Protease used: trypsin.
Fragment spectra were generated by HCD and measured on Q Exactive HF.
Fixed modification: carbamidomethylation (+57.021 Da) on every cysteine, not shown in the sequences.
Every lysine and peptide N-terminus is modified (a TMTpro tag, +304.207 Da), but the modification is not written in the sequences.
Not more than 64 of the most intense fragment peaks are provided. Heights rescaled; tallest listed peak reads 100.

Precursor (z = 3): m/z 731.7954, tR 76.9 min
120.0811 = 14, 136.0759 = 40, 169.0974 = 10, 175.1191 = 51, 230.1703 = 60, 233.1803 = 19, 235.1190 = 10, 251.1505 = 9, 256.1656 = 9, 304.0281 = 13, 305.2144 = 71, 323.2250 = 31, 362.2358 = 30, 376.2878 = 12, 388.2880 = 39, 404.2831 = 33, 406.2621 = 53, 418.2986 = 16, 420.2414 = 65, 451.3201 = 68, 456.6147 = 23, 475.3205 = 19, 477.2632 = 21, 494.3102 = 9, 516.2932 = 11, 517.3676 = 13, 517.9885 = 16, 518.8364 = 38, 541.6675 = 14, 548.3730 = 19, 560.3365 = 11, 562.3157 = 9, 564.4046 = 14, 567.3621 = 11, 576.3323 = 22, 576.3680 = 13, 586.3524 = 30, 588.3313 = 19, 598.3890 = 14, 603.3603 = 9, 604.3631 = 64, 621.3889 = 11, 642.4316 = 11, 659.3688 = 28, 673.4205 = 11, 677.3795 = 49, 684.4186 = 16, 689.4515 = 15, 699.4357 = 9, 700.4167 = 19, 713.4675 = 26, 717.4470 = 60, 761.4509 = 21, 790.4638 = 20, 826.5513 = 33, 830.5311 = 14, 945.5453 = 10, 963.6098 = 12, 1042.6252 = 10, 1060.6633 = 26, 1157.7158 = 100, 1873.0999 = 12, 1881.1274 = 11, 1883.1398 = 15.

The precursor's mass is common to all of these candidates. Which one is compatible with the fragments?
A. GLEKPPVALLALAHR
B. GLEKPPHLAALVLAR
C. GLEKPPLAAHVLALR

The answer is B. The counts of b and y ions that match are 9 for A, 13 for B and 9 for C.

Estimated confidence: very strong
Assignments: 175.1191: y1, 642.4316: y6, 713.4675: y7, 826.5513: y8, 963.6098: y9, 1060.6633: y10, 1157.7158: y11, 362.2358: b1, 475.3205: b2, 604.3631: b3, 518.8364: b4²⁺, 567.3621: b5²⁺, 684.4186: b7²⁺, 586.3524: b3-H2O, 576.3680: a3, 256.1656: int(LAA), 516.2932: int(PPHLA), 603.3603: int(PHLAAL), 305.2144: intact tag